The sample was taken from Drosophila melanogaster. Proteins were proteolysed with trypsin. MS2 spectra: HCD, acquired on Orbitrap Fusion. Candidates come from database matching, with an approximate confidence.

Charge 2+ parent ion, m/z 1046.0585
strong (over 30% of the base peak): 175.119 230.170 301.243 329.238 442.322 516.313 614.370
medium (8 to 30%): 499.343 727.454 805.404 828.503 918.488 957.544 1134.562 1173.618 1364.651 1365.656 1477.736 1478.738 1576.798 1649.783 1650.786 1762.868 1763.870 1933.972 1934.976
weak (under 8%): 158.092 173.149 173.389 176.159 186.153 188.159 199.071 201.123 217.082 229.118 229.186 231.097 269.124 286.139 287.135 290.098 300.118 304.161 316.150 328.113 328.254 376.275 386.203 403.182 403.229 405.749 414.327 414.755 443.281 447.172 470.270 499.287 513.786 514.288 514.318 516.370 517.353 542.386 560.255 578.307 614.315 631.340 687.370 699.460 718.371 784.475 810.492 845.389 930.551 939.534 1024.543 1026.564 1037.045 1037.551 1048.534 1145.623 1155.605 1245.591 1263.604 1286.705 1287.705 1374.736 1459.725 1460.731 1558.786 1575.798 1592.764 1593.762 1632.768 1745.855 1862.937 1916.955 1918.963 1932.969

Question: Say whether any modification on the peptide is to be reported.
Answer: Yes, report a TMT 6/10/11-plex tag on the N-terminus.

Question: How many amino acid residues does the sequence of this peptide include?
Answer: A total of 17 residues.

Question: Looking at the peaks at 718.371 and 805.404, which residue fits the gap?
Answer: The observed gap, 87.033, agrees with the residue mass of serine (S), 87.032.

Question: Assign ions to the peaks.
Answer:
175.12	y1
304.16	y2
403.23	y3
516.31	y4
631.34	y5
718.37	y6
805.40	y7
918.49	y8
1134.56	y10
1263.60	y11
1364.65	y12
1477.74	y13
1592.76	y14
1649.78	y15
1762.87	y16
329.24	b1
442.32	b2
499.34	b3
614.37	b4
727.45	b5
828.50	b6
957.54	b7
1173.62	b9
1286.71	b10
1575.80	b13
158.09	y1-NH3
287.14	y2-NH3
386.20	y3-NH3
499.29	y4-NH3
614.32	y5-NH3
1245.59	y11-H2O
1459.73	y13-H2O
1632.77	y15-NH3
1745.86	y16-NH3
810.49	b6-H2O
939.53	b7-H2O
1026.56	b8-H2O
1155.61	b9-H2O
301.24	a1
414.33	a2
699.46	a5
1145.62	a9
1037.05	precursor-H2O²⁺
199.07	int ES-H2O
201.12	int IS
217.08	int ES
229.12	int DI
231.10	int TE
286.14	int LGD
290.10	int SSD
316.15	int SDL
403.18	int ISSD
447.17	int TESE
230.17	tag ion
1037.55	precursor-H2O²⁺ 13C
1287.71	b10 13C
1365.66	y12 13C
1460.73	y13-H2O 13C
1478.74	y13 13C
1576.80	b13 13C
1593.76	y14 13C
1650.79	y15 13C
1763.87	y16 13C

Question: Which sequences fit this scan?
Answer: (+229.16)-VLGDITESEISSDLVER
Assignment confidence: 99%

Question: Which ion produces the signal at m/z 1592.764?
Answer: That's y14 at m/z 1592.764, in other words the last 14 residues (DITESEISSDLVER), charge 1+.

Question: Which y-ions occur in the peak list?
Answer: y1, y2, y3, y4, y5, y6, y7, y8, y10, y11, y12, y13, y14, y15 and y16.